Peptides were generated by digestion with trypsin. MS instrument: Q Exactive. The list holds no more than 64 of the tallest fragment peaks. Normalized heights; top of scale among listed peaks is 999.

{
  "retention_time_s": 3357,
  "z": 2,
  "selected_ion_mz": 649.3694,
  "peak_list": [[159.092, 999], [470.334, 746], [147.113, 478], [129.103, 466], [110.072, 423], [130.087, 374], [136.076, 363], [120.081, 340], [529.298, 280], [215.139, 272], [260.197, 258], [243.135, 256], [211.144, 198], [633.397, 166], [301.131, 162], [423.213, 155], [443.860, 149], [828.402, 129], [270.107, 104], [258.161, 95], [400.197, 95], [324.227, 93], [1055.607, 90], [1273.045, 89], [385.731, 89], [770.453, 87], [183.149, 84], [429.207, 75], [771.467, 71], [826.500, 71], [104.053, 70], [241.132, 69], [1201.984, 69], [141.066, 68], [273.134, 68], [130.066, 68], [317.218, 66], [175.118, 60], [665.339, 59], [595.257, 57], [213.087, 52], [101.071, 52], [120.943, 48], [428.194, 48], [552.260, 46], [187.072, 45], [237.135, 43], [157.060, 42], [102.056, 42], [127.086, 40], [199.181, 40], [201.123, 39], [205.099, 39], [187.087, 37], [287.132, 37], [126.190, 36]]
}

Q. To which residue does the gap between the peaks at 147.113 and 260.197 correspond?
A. The peaks are 113.084 apart, matching leucine or isoleucine (L/I) with residue mass 113.084.

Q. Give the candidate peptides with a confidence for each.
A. IEWVHYPLLK - 0.99

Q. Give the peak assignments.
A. [(102.056, "imm E"), (110.072, "imm H"), (129.103, "y1-H2O"), (130.087, "y1-NH3"), (136.076, "imm Y"), (147.113, "y1"), (159.092, "imm W"), (183.149, "int PL-CO"), (211.144, "int PL"), (215.139, "a2"), (237.135, "int VH"), (243.135, "b2"), (260.197, "y2"), (273.134, "int HY-CO"), (301.131, "int HY"), (324.227, "int PLL"), (385.731, "y6++"), (400.197, "int VHY"), (423.213, "int WVH"), (470.334, "y4"), (552.260, "int EWVH"), (633.397, "y5"), (665.339, "b5"), (770.453, "y6"), (828.402, "b6"), (1055.607, "y8")]

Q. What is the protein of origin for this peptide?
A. Cys/Met metabolism PLP-dependent enzyme (Modular protein) (FUT82_05550, A0A0B7GZS7, Treponema phagedenis), residues 314 to 323.

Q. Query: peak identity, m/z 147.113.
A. m/z 147.113 corresponds to y1, i.e. the last residue (K), charge 1+.

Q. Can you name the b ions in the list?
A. b2, b5 and b6.